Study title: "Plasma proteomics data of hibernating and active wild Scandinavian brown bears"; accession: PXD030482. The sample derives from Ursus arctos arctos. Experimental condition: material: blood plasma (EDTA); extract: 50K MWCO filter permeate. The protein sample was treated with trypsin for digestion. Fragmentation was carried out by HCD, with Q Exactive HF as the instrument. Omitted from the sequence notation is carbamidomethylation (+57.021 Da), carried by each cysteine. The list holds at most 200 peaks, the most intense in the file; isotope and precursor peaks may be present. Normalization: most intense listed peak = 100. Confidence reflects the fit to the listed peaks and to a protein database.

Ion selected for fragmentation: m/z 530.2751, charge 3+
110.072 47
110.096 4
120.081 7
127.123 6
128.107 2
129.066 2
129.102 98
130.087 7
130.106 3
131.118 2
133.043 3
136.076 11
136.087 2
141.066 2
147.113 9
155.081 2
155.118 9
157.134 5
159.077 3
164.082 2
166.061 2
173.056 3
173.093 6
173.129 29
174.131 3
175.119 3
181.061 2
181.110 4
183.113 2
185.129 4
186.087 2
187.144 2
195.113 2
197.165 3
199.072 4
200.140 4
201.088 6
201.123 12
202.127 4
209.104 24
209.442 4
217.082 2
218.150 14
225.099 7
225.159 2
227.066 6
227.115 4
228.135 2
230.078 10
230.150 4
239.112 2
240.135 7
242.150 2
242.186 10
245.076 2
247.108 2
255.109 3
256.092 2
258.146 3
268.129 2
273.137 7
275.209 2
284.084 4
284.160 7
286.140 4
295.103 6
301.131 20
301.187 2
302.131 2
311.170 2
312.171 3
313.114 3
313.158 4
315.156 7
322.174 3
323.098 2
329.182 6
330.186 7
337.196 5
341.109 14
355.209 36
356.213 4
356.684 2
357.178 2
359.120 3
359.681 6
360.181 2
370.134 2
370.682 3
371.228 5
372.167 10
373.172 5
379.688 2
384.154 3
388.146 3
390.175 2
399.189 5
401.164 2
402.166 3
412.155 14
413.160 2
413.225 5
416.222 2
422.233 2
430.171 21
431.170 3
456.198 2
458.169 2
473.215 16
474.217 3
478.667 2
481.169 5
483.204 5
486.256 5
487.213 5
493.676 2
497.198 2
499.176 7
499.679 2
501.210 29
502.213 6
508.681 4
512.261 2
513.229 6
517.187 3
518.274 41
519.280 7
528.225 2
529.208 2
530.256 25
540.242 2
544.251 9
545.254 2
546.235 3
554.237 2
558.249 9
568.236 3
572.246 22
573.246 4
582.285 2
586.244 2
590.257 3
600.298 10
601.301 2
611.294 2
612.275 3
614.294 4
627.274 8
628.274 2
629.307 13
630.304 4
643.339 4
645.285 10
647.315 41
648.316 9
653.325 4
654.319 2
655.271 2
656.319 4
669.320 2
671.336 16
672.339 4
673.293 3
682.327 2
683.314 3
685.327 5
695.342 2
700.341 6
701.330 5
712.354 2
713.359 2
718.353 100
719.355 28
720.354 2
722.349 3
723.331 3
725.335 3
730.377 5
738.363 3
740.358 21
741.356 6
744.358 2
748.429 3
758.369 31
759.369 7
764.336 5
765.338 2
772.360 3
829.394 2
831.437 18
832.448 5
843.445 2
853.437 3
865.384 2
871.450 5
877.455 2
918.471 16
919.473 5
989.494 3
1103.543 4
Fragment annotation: 147.113 y1; 218.150 y2; 355.209 y3; 518.274 y4; 647.315 y5; 718.353 y6; 359.681 y6 2+; 831.437 y7; 416.222 y7 2+; 918.471 y8; 1103.543 y11; 738.363 y14 2+; 242.186 b2; 371.228 b3; 486.256 b4; 600.298 b6; 671.336 b7; 758.369 b8; 379.688 b8 2+; 871.450 b9; 129.102 y1-H2O; 130.087 y1-NH3; 200.140 y2-H2O; 201.123 y2-NH3; 337.196 y3-H2O; 629.307 y5-H2O; 315.156 y5-H2O 2+; 700.341 y6-H2O; 701.330 y6-NH3; 225.159 b2-NH3; 582.285 b6-H2O; 653.325 b7-H2O; 740.358 b8-H2O; 370.682 b8-H2O 2+; 853.437 b9-H2O; 643.339 a7; 730.377 a8; 129.066 internal GA; 141.066 internal AS-H2O; 157.134 internal LA-CO; 159.077 internal AS; 173.056 internal DG; 173.093 internal AE-CO; 181.110 internal HA-CO; 185.129 internal LA; 186.087 internal GGA; 201.088 internal AE; 209.104 internal HA; 217.082 internal ED-CO; 227.066 internal ED-H2O; 230.078 internal DGG; 230.150 internal KE-CO; 240.135 internal KE-H2O; 245.076 internal ED; 258.146 internal KE; 273.137 internal YH-CO; 301.131 internal YH; 329.182 internal GASL; 359.120 internal EDGG; 372.167 internal YHA; 373.172 internal KED; 430.171 internal EYH; 501.210 internal AEYH; 110.072 imm H; 136.076 imm Y; 130.106 y1-H2O iso1; 202.127 y2-NH3 iso1; 302.131 internal YH iso1; 356.213 y3 iso1; 360.181 y6 2+ iso1; 431.170 internal EYH iso1; 502.213 internal AEYH iso1; 519.280 y4 iso1; 601.301 b6 iso1; 630.304 y5-H2O iso1; 648.316 y5 iso1; 672.339 b7 iso1; 719.355 y6 iso1; 720.354 y6 iso2; 741.356 b8-H2O iso1; 759.369 b8 iso1; 832.448 y7 iso1; 919.473 y8 iso1
Interpretation: LKEDGGASLAEYHAK (0.90)
Modified residues: none | Chemical formula: C69H109N19O24 | Calculated monoisotopic mass: 1587.7893 Da | Mass error: +8.9 ppm | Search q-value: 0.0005 | Protein: Apolipoprotein A-I (APOA1, A0A452S0P0) | Protein positions: 204-218 | Residues whose order the peaks leave open: none